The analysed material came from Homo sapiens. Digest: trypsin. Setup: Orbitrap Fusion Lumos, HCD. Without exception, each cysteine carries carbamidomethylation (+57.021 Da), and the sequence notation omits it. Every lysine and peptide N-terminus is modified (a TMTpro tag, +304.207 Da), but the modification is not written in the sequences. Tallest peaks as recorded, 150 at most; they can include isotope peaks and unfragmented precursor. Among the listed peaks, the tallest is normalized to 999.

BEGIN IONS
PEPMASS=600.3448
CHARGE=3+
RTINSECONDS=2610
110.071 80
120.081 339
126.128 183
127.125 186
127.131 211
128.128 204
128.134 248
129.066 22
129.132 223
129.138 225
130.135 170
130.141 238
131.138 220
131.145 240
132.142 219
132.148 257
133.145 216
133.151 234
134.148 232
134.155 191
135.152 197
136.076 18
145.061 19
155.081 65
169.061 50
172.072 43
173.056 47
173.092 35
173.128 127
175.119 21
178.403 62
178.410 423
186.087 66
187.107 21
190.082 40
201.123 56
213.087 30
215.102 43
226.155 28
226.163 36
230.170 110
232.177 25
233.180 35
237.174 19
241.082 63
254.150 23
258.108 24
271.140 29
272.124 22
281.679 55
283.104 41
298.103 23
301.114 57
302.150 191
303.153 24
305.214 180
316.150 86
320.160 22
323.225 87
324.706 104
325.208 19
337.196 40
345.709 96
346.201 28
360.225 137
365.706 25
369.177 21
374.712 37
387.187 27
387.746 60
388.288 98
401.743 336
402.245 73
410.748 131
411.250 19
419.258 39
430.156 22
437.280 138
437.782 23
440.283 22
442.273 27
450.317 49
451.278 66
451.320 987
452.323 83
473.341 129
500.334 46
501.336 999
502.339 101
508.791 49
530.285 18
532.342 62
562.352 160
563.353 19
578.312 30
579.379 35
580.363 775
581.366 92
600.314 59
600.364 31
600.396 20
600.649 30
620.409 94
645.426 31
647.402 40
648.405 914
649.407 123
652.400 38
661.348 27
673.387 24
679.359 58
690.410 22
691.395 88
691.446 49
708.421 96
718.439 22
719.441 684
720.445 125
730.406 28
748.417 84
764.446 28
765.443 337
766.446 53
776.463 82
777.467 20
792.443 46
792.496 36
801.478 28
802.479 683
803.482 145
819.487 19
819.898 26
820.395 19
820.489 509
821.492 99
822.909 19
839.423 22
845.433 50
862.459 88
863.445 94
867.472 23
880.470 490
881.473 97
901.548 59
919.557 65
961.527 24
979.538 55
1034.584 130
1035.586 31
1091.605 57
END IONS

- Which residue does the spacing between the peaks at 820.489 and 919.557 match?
  Gap 99.068: valine (V), residue mass 99.068.

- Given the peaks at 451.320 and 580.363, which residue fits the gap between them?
  Gap 129.043: glutamate (E), residue mass 129.043.

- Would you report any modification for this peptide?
  No modification to report.

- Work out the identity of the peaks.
  y1 +K 451.32, y1^2 226.16, y2 +E 580.36, y3 +Q 708.42, y4 +G 765.44, y5 +D 880.47, y6 +V 979.54, b2 +PV 501.34, b3 +F 648.41, b4 +A 719.44, b5 +T 820.49, b6 +V 919.56, b7 +D 1034.58, b8 +G 1091.61, y2-H2O 562.35, y2-H2O^2 281.68, y3-H2O 690.41, y3-NH3 691.40, y3-H2O^2 345.71, y3-NH3^2 346.20, y4-NH3 748.42, y4-NH3^2 374.71, y5-H2O 862.46, y5-NH3 863.45, y6-H2O 961.53, b5-H2O 802.48, b6-H2O 901.55, a2 473.34, a3 620.41, a4 691.45, a5 792.50, int. DG-CO 145.06, int. AT-H2O 155.08, int. DG 173.06, int. AT 173.09, int. TV-CO 173.13, int. GQ 186.09, int. VD-CO 187.11, int. TV 201.12, int. VD 215.10, int. QE 258.11, int. VDG 272.12, int. DGQ 301.11, int. FAT-H2O 302.15, int. TVD 316.15, int. FAT 320.16, int. ATVD 387.19, int. DGQE 430.16, F immonium 120.08, cleaved tag 305.21, reporter ion 126.13, reporter ion 127.13, reporter ion 127.13, reporter ion 128.13, reporter ion 128.13, reporter ion 129.13, reporter ion 129.14, reporter ion 130.14, reporter ion 130.14, reporter ion 131.14, reporter ion 131.15, reporter ion 132.14, reporter ion 132.15, reporter ion 133.15, reporter ion 133.15, reporter ion 134.15, reporter ion 134.16, reporter ion 135.15, int. FAT-H2O+i 303.15, y1+i 452.32, b2+i 502.34, y2-H2O+i 563.35, y2+i 581.37, b3+i 649.41, b4+i 720.45, y4+i 766.45, b5-H2O+i 803.48, b5+i 821.49, y5+i 881.47, b7+i 1035.59

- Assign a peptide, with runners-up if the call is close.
  PVFATVDGQEK
Conf.: very strong, 99%

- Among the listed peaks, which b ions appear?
  b2, b3, b4, b5, b6, b7 and b8.

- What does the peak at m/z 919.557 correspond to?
  mz=919.557; ion=b6; description=the first 6 residues (PVFATV), charge 1+